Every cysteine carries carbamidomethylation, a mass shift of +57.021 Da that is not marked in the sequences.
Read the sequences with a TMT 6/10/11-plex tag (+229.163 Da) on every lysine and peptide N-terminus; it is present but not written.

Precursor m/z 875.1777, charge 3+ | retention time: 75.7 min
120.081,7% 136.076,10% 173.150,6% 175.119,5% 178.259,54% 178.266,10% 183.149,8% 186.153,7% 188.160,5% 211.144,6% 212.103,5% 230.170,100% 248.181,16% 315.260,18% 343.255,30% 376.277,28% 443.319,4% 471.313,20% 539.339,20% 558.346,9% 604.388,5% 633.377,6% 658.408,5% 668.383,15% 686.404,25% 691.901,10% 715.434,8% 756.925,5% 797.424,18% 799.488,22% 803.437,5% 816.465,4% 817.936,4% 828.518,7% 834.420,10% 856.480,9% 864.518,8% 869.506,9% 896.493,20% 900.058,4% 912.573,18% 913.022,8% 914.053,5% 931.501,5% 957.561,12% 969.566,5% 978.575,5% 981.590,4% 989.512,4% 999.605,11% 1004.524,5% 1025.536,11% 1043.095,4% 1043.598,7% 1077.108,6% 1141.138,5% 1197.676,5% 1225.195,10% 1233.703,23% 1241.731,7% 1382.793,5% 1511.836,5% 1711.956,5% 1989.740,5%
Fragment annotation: {"376.277": "y1", "539.339": "y2", "668.383": "y3", "797.424": "y4", "896.493": "y5", "1025.536": "y6", "1382.793": "y7", "691.901": "y7^2", "1511.836": "y8", "1711.956": "y10", "856.480": "y10^2", "913.022": "y11^2", "969.566": "y12^2", "1077.108": "y14^2", "1141.138": "y15^2", "343.255": "b1", "471.313": "b2", "558.346": "b3", "686.404": "b4", "799.488": "b5", "912.573": "b6", "999.605": "b7", "1241.731": "b9", "864.518": "b11^2", "914.053": "b12^2", "978.575": "b13^2", "1043.095": "b14^2", "981.590": "b7-H2O", "315.260": "a1", "443.319": "a2", "658.408": "a4", "869.506": "precursor-NH3^3", "136.076": "immonium Y", "230.170": "intact tag", "1043.598": "b14^2+i"}
Plausible peptides: {"LQSQLLSLEKEVEEYK": 0.70, "LQSQLLSIEKEVEEYK": 0.30}
These differ only by I and L, which have the same mass.
Neutral mass: 2622.511 Da

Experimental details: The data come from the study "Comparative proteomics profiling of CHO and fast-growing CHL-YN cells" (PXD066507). Sampled organism(s): Cricetulus griseus. The proteins were cleaved with trypsin. The mass spectrometer used was Orbitrap Fusion Lumos, with HCD as the fragmentation method.